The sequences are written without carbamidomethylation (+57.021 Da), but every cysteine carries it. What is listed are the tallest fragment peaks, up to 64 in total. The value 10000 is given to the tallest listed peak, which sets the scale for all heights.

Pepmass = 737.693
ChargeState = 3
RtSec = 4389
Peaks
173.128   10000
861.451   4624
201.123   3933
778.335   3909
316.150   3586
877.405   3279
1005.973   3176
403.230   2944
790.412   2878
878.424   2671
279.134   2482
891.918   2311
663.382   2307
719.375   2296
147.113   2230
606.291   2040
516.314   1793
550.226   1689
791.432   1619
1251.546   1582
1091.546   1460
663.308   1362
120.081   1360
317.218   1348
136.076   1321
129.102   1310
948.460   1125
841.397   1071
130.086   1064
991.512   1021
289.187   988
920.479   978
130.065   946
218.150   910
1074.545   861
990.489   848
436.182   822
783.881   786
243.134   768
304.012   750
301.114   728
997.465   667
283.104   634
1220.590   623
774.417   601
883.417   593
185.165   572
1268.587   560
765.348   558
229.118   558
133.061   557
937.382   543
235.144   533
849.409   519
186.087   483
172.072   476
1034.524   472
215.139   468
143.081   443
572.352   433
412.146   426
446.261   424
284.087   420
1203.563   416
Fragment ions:
ion	m/z
y1-H2O	129.102
y1-NH3	130.086
internal-AA	143.081
y1	147.113
a2	173.128
internal-NA	186.087
b2	201.123
internal-LT	215.139
internal-LD	229.118
internal-DNA	301.114
b3	316.150
y3	317.218
y4	446.261
y5	606.291
y6	719.375
y16²⁺	783.881
y7	790.412
y17²⁺	841.397
y8	861.451
y18²⁺	891.918
y19²⁺	948.460
y20-NH3²⁺	997.465
y20²⁺	1005.973
b13	1251.546
y13	1268.587
Proposed peptide: SLDLTDNALGDGGVAALCEGLK plus a sodium ion in place of a proton (+21.982 Da), site not determined, very likely, 90%
Taxon: Homo sapiens

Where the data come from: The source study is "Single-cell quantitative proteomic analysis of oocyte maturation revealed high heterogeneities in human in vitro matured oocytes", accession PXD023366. The biological source of the sample is Homo sapiens. Single-cell label-free proteomics compared human oocytes at the germinal vesicle (immature) stage with metaphase II oocytes matured in vitro or in vivo, to describe protein changes during maturation and heterogeneity of in vitro matured oocytes. Several oocytes were often taken from the same donor. The digest was prepared with trypsin. The measurements used Q Exactive HF as the mass spectrometer and HCD for fragmentation.